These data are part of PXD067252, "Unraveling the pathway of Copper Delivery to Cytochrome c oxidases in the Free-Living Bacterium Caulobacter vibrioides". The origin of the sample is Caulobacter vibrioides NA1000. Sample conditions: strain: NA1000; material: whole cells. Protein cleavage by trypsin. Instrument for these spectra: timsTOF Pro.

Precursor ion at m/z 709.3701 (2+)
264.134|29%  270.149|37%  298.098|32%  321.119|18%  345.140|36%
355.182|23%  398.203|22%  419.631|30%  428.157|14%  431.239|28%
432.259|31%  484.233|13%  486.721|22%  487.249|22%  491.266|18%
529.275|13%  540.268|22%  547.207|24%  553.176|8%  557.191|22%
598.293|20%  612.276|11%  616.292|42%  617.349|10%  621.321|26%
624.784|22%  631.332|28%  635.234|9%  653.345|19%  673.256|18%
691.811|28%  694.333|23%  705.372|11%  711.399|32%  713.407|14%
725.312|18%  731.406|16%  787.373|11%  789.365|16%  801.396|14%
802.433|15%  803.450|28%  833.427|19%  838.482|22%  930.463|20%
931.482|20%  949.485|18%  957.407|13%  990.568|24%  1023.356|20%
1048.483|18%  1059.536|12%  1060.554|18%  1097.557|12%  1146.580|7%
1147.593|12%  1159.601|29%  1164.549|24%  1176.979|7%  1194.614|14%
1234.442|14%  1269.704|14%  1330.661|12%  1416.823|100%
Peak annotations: y(6) at 731.406; y(7) at 802.433; y(8) at 931.482; y(10) at 1059.536; y(11) at 1146.580; b(6) at 487.249; b(7) at 616.292; y(6)-H2O at 713.407; y(12)-H2O++ at 621.321; b(5)-H2O at 398.203; b(7)-H2O at 598.293
Rank 1: ASLSGAQ(deam)AQLEVSR, probability 75% or none of these, probability 25%
Observed mass: 1416.726 Da